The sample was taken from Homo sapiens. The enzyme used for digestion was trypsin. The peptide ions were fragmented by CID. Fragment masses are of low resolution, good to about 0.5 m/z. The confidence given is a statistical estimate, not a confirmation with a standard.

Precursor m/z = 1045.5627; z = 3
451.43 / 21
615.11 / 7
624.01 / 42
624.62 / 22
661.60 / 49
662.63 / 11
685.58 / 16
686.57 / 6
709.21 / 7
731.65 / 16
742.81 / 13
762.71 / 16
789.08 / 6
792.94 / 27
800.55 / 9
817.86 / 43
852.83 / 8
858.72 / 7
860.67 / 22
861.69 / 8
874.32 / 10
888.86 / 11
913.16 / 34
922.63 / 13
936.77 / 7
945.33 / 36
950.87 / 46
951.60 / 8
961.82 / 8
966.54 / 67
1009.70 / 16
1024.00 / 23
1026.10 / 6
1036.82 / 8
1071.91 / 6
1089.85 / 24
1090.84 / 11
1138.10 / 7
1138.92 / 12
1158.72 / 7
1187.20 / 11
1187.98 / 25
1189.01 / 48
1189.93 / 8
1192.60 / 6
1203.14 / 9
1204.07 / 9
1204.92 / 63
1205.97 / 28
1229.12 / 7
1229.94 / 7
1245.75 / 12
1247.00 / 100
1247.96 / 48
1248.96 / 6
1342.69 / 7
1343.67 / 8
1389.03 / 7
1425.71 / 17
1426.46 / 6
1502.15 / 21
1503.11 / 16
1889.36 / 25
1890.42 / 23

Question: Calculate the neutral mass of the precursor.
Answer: It is 3133.666 Da, since (m/z − 1.00728) × 3 gives that value.

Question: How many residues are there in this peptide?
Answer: 23 residues long.

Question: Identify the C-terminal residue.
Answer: Residue: lysine (K).

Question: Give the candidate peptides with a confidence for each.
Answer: (tmtpro)-LEAIETQDPSLGC(cam)GLPLNC(cam)TPIK(tmtpro)
Estimated confidence: 99%

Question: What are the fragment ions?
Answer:
y8: 1247.00
b8: 1204.92
y3: 661.60
y8 13C: 1247.96
y12^2+: 817.86
y8^2+: 624.01
b15^2+: 945.33
b8 13C: 1205.97
b15: 1889.36
b7: 1089.85
b15 13C: 1890.42
y16^2+: 1024.00
b5: 860.67
y1: 451.43
b11: 1502.15
b4: 731.65
y4: 762.71
b11 13C: 1503.11
b11-H2O^2+: 742.81
y5: 922.63
b7 13C: 1090.84
b14^2+: 888.86
y3 13C: 662.63
b19^2+: 1187.20
y13^2+: 874.32
y6: 1036.82
b5 13C: 861.69
b6: 961.82
y10^2+: 709.21
b10: 1389.03
b7-H2O: 1071.91
y11^2+: 789.08